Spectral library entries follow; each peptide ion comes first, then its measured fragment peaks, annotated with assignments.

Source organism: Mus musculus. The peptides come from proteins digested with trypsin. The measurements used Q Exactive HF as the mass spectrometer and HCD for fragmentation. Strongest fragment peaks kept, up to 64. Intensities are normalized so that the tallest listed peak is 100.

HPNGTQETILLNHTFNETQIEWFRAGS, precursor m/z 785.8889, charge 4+
101.071 19 immonium Q
102.056 13 immonium E
106.050 6 y1
110.072 16 immonium H
120.081 18 immonium F
129.103 12
136.076 13
147.113 13
159.092 23 immonium W
197.129 7 TI-H2O internal
215.139 8 TI internal
216.098 11 y3-H2O
230.114 10 TQ internal
234.136 7
235.119 35 b2
243.135 7 IE internal
331.152 8 b3-H2O
390.209 15 y4
424.188 15 b8-H2O^2
433.193 11 b8^2
480.732 12 b9-H2O^2
537.279 41 y5
546.279 7 b10^2
683.336 9 b18^3
718.378 14
723.358 73 y6
729.346 7
764.324 8 b7
769.891 7 b14-H2O^2
778.897 7 b14^2
779.397 9 b14^2+i
834.387 11 y7-H2O
835.402 7
843.419 8 b15-H2O^2
847.369 9 b8-H2O
850.121 7
852.402 100 y7
852.930 7
865.381 13 b8
900.441 7 b16-H2O^2
909.452 16 b16^2
939.451 6
942.484 6
945.505 9
956.463 7
957.528 12
960.460 7 b9-H2O
964.984 11
965.482 68 y8
973.981 24 b17^2
974.468 28
978.466 15 b9
1006.479 10
1015.495 19 b18-H2O^2
1024.503 13 b18^2
1070.528 7
1074.529 6 b10-NH3
1076.518 7 y9-NH3
1079.528 14 b19-H2O^2
1088.530 23 b19^2
1093.548 14 y9
1127.640 9
1131.609 11
1204.620 6 b11
Conf.: 99%